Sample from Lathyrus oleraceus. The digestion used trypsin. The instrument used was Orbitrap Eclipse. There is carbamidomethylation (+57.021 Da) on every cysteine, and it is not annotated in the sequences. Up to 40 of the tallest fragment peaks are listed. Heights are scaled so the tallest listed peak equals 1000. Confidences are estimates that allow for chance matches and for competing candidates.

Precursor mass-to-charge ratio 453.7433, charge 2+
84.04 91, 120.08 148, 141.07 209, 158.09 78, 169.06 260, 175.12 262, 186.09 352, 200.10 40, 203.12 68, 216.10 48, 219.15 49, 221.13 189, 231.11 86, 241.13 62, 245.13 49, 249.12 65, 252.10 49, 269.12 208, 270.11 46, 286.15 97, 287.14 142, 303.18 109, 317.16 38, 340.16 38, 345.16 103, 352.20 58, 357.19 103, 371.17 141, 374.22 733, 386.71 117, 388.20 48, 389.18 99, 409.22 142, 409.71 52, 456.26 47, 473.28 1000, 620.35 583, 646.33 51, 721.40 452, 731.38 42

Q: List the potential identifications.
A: {"ANTFVAQR": "99%"}

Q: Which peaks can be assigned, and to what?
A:
175.12 → y1
303.18 → y2
374.22 → y3
473.28 → y4
620.35 → y5
721.40 → y6
186.09 → b2
287.14 → b3
286.15 → y2-17
357.19 → y3-17
456.26 → y4-17
352.20 → y6-18^2
409.22 → y7-18^2
409.71 → y7-17^2
169.06 → b2-17
269.12 → b3-18
270.11 → b3-17
158.09 → a2
200.10 → internal AQ
216.10 → internal NT
221.13 → internal TF-28
231.11 → internal TF-18
249.12 → internal TF
84.04 → Q-17 immonium
120.08 → F immonium